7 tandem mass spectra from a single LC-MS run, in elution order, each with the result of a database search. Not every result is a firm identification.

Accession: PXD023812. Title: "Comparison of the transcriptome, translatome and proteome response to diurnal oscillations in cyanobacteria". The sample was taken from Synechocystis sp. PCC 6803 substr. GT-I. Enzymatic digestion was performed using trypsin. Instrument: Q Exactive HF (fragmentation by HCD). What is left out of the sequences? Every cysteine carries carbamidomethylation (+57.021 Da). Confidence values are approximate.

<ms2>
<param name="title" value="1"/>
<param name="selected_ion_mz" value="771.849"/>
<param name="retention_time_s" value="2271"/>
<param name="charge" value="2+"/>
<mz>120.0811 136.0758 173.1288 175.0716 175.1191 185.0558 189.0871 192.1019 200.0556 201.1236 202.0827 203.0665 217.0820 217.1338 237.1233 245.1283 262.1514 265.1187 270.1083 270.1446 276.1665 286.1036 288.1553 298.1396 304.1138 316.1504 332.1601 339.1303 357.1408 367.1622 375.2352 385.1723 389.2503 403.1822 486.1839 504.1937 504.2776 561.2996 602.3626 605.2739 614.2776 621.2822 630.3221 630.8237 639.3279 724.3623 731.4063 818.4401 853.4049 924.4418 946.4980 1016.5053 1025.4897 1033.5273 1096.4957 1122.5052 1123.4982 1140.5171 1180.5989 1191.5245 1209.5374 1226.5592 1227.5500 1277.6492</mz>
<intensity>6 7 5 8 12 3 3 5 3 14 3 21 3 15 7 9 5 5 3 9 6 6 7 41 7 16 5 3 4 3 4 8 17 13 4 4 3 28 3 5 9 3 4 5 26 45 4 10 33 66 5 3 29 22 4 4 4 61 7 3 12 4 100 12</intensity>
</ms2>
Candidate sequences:
1. DSISN(deam)TAEYGDLTR (confidence 99%)
Theoretical neutral mass: 1541.6845 Da; Matched intensity: 74%; Protein: Ketol-acid reductoisomerase (NADP(+)) (ilvC, P29107); Location: 249-262
Fragment ions:
175.1191  y1 +R
276.1665  y2 +T
389.2503  y3 +L
504.2776  y4 +D
561.2996  y5 +G
724.3623  y6 +Y
853.4049  y7 +E
924.4418  y8 +A
1025.4897  y9 +T
1140.5171  y10 +N(deam)
1227.5500  y11 +S
614.2776  y11 2+
203.0665  b2 +DS
316.1504  b3 +I
403.1822  b4 +S
1122.5052  y10-H2O
1123.4982  y10-NH3
1209.5374  y11-H2O
605.2739  y11-H2O 2+
185.0558  b2-H2O
298.1396  b3-H2O
385.1723  b4-H2O
175.0716  a2
288.1553  a3
173.1288  int SI-CO
189.0871  int N(deam)T-CO
201.1236  int SI
217.0820  int N(deam)T
286.1036  int SN(deam)T-H2O
304.1138  int SN(deam)T
136.0758  imm. Y

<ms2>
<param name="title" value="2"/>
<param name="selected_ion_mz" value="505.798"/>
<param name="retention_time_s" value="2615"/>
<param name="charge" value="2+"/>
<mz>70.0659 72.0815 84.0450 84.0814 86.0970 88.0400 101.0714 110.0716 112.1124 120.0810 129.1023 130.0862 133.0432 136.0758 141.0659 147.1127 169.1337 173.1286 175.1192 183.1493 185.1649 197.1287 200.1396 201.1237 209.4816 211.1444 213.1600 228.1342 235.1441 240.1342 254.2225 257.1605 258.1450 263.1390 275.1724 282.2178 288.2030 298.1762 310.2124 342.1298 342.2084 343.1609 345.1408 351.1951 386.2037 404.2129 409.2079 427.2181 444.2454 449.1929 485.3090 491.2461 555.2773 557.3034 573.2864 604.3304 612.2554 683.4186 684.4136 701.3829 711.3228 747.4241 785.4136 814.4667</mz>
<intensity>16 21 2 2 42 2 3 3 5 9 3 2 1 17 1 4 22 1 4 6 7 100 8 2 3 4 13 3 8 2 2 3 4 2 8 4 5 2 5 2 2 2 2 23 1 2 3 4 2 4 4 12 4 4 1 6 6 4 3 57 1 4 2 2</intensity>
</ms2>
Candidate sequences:
1. (+26)-LGIPLSEQK (confidence 85%)
Theoretical neutral mass: 1009.5808 Da; Matched intensity: 69%; Protein: Iron-sulfur cluster assembly SufBD family protein slr0074 (slr0074, Q55790); Location: 111-119
Fragment ions:
147.1127  y1 +K
275.1724  y2 +Q
404.2129  y3 +E
491.2461  y4 +S
604.3304  y5 +L
701.3829  y6 +P
351.1951  y6 2+
814.4667  y7 +I
197.1287  b2 +(+26)-LG
310.2124  b3 +I
129.1023  y1-H2O
130.0862  y1-NH3
257.1605  y2-H2O
258.1450  y2-NH3
386.2037  y3-H2O
112.1124  a1
169.1337  a2
282.2178  a3
173.1286  int LS-CO
183.1493  int IP-CO
201.1237  int LS
211.1444  int IP
298.1762  int PLS
345.1408  int SEQ
427.2181  int PLSE
555.2773  int PLSEQ
70.0659  imm. P
84.0450  imm. E-H2O
84.0814  imm. K-NH3
86.0970  imm. L/I
101.0714  imm. Q

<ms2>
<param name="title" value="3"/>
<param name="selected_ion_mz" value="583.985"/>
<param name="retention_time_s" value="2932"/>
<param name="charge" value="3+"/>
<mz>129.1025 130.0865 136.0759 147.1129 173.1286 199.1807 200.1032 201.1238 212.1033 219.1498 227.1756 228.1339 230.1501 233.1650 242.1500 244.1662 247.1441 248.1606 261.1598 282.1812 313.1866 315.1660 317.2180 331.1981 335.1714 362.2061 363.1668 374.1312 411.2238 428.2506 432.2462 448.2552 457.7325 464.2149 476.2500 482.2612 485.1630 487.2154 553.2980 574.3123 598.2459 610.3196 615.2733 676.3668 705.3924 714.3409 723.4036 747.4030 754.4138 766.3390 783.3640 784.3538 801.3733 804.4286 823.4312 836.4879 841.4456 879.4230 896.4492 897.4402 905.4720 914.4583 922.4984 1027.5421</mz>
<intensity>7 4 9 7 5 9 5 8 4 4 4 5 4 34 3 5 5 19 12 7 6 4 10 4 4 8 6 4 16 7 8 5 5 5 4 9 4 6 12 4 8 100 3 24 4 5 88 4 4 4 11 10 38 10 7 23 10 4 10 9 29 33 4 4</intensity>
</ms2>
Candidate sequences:
1. ISVQSN(deam)GNLLIGAAYTK (confidence 80%)
2. ISVQSNGN(deam)LLIGAAYTK (confidence 15%)
Too few site-determining ions to place the modification firmly.
Protein: Sll0822 protein (sll0822, Q55432); Location: 82-98
Fragment ions for the first candidate:
147.1129  y1 +K
248.1606  y2 +T
411.2238  y3 +Y
482.2612  y4 +A
553.2980  y5 +A
610.3196  y6 +G
723.4036  y7 +I
362.2061  y7 2+
836.4879  y8 +L
201.1238  b2 +IS
428.2506  b4 +VQ
801.3733  b8
914.4583  b9 +L
1027.5421  b10 +L
129.1025  y1-H2O
130.0865  y1-NH3
230.1501  y2-H2O
705.3924  y7-H2O
282.1812  b3-H2O
783.3640  b8-H2O
784.3538  b8-NH3
896.4492  b9-H2O
173.1286  a2
199.1807  int LL-CO
200.1032  int GAA
227.1756  int LL
228.1339  int VQ
242.1500  int IGA
313.1866  int IGAA
315.1660  int SVQ
363.1668  int GAAY
374.1312  int SN(deam)GN
136.0759  imm. Y

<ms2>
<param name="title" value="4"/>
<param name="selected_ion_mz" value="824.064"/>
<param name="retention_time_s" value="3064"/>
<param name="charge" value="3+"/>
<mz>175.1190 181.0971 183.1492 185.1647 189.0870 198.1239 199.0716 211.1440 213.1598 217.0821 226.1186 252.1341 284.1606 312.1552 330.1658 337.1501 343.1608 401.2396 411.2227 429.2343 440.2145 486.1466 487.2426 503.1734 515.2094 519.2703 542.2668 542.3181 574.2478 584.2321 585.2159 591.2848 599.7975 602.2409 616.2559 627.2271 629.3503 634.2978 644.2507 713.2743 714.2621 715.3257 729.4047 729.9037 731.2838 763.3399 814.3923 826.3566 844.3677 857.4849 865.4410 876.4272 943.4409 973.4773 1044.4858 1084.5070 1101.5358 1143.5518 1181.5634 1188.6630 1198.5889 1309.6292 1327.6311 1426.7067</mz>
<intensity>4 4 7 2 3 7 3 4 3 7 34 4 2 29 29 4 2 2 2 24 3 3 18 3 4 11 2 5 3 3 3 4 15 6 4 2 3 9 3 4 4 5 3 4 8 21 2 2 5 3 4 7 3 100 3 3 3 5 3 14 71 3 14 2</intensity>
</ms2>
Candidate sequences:
1. DTIVLSN(deam)GENVEPQPIEDACLR (confidence 85%)
2. DTIVLSNGEN(deam)VEPQPIEDACLR (confidence 10%)
Too few site-determining ions to place the modification firmly.
Theoretical neutral mass: 2469.1693 Da; Matched intensity: 81%; Protein: Long-chain-fatty-acid CoA ligase (slr1609, P73004); Location: 550-571
Fragment ions for the first candidate:
175.1190  y1 +R
519.2703  y4 +ACL
634.2978  y5 +D
763.3399  y6 +E
876.4272  y7 +I
973.4773  y8 +P
487.2426  y8 2+
1101.5358  y9 +Q
1198.5889  y10 +P
599.7975  y10 2+
1327.6311  y11 +E
1426.7067  y12 +V
217.0821  b2 +DT
330.1658  b3 +I
429.2343  b4 +V
542.3181  b5 +L
629.3503  b6 +S
1044.4858  b10
1143.5518  b11 +V
1084.5070  y9-NH3
542.2668  y9-H2O 2+
1181.5634  y10-NH3
591.2848  y10-NH3 2+
1309.6292  y11-H2O
199.0716  b2-H2O
312.1552  b3-H2O
411.2227  b4-H2O
189.0870  a2
401.2396  a4
183.1492  int PI-CO
185.1647  int IV-CO
198.1239  int PQ-CO
211.1440  int PI
213.1598  int IV
226.1186  int PQ
343.1608  int ENV
440.2145  int NVEP

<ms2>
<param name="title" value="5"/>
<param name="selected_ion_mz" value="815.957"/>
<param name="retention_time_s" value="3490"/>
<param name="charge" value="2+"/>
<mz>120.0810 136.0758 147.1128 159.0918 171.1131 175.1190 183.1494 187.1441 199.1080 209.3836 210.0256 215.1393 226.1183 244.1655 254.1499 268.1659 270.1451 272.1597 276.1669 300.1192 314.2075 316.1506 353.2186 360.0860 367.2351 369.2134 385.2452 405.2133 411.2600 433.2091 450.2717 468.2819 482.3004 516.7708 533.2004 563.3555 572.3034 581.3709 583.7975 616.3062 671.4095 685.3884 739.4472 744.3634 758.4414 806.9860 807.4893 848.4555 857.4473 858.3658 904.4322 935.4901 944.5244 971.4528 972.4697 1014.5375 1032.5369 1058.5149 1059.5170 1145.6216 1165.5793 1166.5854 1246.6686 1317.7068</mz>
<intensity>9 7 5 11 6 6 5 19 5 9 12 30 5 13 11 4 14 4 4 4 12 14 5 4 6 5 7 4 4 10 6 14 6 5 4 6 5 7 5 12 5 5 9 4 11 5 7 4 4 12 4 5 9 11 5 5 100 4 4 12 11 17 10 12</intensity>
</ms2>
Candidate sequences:
1. TLVATLPSYLN(-nh3)GLTGK (confidence 65%)
Fragment ions:
147.1128  y1 +K
572.3034  y6
685.3884  y7 +L
848.4555  y8 +Y
935.4901  y9 +S
1032.5369  y10 +P
516.7708  y10 2+
1145.6216  y11 +L
1246.6686  y12 +T
1317.7068  y13 +A
215.1393  b2 +TL
314.2075  b3 +V
385.2452  b4 +A
367.2351  b4-H2O
468.2819  b5-H2O
581.3709  b6-H2O
187.1441  a2
171.1131  int VA
254.1499  int VAT-H2O
272.1597  int VAT
136.0758  imm. Y

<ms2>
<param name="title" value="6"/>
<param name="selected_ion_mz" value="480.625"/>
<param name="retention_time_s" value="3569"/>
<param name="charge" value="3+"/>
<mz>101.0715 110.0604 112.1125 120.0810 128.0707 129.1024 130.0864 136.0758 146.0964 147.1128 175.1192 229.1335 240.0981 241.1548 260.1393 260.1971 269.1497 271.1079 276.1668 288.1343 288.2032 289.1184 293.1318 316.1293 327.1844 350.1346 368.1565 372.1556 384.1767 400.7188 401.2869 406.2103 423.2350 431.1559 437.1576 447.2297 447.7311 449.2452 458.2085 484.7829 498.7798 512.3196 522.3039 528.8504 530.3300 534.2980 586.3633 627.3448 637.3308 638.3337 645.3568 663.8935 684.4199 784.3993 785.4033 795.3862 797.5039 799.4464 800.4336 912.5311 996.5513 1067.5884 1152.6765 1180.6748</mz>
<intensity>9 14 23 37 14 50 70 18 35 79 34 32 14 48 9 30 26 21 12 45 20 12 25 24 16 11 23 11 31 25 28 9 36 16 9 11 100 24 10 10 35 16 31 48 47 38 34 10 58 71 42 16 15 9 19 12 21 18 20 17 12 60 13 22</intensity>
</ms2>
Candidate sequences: unidentified

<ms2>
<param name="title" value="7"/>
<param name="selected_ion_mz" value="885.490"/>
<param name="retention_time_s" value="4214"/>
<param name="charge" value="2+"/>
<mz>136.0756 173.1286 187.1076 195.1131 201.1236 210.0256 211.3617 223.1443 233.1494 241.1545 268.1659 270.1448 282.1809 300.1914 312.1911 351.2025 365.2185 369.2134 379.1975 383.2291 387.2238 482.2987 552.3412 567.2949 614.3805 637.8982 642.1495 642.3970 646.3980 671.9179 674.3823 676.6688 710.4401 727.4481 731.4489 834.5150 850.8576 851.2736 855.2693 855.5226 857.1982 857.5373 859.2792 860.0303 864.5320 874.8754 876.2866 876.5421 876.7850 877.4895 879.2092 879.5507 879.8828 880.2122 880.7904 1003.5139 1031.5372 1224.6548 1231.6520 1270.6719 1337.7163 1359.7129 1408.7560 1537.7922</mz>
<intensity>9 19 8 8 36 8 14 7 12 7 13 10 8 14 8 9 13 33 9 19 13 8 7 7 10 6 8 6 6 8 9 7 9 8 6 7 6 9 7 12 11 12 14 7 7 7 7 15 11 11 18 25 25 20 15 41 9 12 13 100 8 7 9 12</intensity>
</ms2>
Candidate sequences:
1. SLVSLPGLPAMIS(fo)EISK (confidence 20%)
2. SLVSLPGLPAMISEIS(fo)K (confidence 20%)
Too few site-determining ions to place the modification firmly.
Fragment ions for the first candidate:
1003.5139  y9
1270.6719  y12 +PGL
201.1236  b2 +SL
300.1914  b3 +V
387.2238  b4 +S
282.1809  b3-H2O
369.2134  b4-H2O
482.2987  b5-H2O
173.1286  a2
268.1659  int LPG
365.2185  int PGLP
567.2949  int PGLPAM